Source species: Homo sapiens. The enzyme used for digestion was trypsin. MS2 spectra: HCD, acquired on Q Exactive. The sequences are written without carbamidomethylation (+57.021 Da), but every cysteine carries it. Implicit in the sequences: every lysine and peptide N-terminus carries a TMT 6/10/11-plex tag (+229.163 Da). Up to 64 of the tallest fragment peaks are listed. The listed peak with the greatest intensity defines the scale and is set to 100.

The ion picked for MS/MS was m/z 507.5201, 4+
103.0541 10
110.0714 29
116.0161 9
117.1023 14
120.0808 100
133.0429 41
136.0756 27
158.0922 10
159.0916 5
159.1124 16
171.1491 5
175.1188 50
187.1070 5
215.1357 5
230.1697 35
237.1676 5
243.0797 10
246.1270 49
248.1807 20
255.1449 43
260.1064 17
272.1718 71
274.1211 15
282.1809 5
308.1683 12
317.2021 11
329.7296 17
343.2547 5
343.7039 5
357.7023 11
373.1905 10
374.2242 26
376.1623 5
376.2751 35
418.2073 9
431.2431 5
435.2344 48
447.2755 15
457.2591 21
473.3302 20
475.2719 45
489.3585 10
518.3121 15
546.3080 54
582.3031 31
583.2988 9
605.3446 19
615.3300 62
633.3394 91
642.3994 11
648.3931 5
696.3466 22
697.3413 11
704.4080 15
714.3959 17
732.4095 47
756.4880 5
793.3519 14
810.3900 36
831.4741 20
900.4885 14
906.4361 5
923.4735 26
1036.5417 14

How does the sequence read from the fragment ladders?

The 4+ precursor ion, m/z 507.5201, has neutral mass 2026.051 Da.

Stepping through the y ions from the C-terminus, beginning from water plus a proton (19.018):
y1 175.1188: +156.1010 = R
y2 272.1718: +97.0530 = P
y3 435.2344: +163.0626 = Y
y4 582.3031: +147.0687 = F
y5 696.3466: +114.0435 = N
y6 810.3900: +114.0434 = N
y7 923.4735: +113.0835 = L/I
Mass difference, last y ion to MH+: 1103.59 = a gap, not read here

Starting from a proton (1.007), the b series reads from the N-terminus:
b1 317.2021: +316.1948 = S with the terminal +229.16
b2 374.2242: +57.0221 = G
b3 475.2719: +101.0477 = T
b4 546.3080: +71.0361 = A
b5 633.3394: +87.0314 = S
b6 732.4095: +99.0701 = V
b7 831.4741: +99.0646 = V

Between the cleavages of b 831.4741 and y 923.4735, by the precursor mass: 273.12 = tentatively C(+57.02) + L/I, or S + W, order unknown

Partial sequence: SGTASVV[273.12]LNNFYPR. Leu and Ile weigh the same, so both are written L.

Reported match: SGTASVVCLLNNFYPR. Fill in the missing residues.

273.12 Da is C[Carbamidomethyl]L, whose residues add up to 273.115.
The whole peptide comes to 2026.051 Da, against 2026.051 measured.

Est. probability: 0.99
Explained peaks: F immonium at 120.0808 | C(cam) immonium at 133.0429 | Y immonium at 136.0756 | y1-17 at 158.0922 | internal SV-28 at 159.1124 | y1 at 175.1188 | internal SV at 187.1070 | cleaved tag at 230.1697 | internal CL-28 at 246.1270 | y2-17 at 255.1449 | internal VC at 260.1064 | y2 at 272.1718 | internal CL at 274.1211 | b1 at 317.2021 | internal VCL at 373.1905 | b2 at 374.2242 | internal NNF at 376.1623 | y3-17 at 418.2073 | y3 at 435.2344 | a3 at 447.2755 | b3-18 at 457.2591 | b3 at 475.2719 | a4 at 518.3121 | b4 at 546.3080 | y4 at 582.3031 | a5 at 605.3446 | b5-18 at 615.3300 | b5 at 633.3394 | y5 at 696.3466 | b6-18 at 714.3959 | b6 at 732.4095 | y6 at 810.3900 | b7 at 831.4741 | y7 at 923.4735